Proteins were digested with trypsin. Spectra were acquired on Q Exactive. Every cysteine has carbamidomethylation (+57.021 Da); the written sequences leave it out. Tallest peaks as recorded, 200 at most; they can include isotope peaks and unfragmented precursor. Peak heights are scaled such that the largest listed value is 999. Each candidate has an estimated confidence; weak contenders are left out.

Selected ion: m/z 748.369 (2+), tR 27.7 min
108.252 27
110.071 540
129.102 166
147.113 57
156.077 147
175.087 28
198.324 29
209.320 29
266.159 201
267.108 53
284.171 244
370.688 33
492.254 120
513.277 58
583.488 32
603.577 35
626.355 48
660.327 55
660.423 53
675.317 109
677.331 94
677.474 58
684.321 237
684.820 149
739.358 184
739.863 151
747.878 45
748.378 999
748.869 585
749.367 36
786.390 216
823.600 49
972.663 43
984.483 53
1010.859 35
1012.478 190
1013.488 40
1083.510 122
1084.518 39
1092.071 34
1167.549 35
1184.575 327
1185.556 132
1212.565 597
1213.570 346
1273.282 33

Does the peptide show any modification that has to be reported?
None to report.

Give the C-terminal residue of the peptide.
Residue: lysine (K).

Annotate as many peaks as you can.
mz,ion
1212.57,b10
110.07,imm H
1213.57,b10 13C
1184.58,a10
284.17,y2
786.39,b6
266.16,y2-H2O
1012.48,b8
739.36,p-H2O^2
129.10,y1-H2O
739.86,p-H2O^2 13C
675.32,b11^2
513.28,b4
147.11,y1
267.11,EH internal
626.36,b5
1013.49,b8 13C

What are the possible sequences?
1. RLNELCPEAEHK [0.99]

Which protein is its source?
NAD-dependent epimerase/dehydratase domain-containing protein (MEDL_32712, A0A8S3SEA7), residues 49 to 60.